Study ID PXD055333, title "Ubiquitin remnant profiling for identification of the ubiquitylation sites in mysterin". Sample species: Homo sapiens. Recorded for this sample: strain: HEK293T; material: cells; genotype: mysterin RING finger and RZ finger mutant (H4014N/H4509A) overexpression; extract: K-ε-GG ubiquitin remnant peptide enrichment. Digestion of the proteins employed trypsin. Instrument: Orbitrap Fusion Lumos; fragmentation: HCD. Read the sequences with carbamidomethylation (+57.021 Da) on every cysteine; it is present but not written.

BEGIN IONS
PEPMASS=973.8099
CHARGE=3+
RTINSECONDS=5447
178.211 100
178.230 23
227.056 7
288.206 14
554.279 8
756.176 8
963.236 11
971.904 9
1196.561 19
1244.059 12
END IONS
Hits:
1) NPGVWLNTTQPLCK[+114.0429]AFMVTDEDIR (tentative)
Peak labels:
288.206: y2
1196.561: y10
554.279: b5